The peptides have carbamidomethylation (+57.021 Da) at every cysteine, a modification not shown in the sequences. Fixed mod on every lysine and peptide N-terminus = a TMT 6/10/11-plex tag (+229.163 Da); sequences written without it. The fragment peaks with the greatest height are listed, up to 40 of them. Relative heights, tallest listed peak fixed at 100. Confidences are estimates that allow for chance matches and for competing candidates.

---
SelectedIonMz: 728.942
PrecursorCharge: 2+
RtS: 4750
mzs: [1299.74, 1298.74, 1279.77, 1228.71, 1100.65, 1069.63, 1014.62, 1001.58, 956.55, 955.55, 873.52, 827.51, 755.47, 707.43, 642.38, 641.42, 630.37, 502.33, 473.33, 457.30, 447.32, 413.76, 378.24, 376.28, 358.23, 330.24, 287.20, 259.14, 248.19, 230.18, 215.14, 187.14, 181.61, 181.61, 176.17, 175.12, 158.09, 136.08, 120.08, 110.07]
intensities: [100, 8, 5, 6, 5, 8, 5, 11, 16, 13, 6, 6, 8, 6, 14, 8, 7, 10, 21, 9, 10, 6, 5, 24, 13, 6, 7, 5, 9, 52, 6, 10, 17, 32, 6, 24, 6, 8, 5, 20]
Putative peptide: GAVQGIAELITR (confidence 99%)
Mods: only the fixed ones
Molecular formula: C61[13C]4H114N17[15N]O19
Calculated mass: 1455.8612 Da
Bonds covered: 7 of 11
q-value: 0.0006
Species: Escherichia coli
Fragment ions: 175.12 [y_1], 502.33 [y_4], 287.20 [b_1], 358.23 [b_2], 457.30 [b_3], 642.38 [b_5], 755.47 [b_6], 955.55 [b_8], 158.09 [y_1-NH3], 259.14 [y_2-NH3], 330.24 [a_2]

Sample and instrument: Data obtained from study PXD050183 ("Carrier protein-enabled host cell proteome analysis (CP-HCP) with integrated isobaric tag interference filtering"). Origin (species): Escherichia coli. Sample conditions: strain: DH5-alpha; material: cell lysate digest; medium: LB broth. Protein digestion was performed with trypsin. Fragment spectra were generated by HCD and measured on Orbitrap Fusion.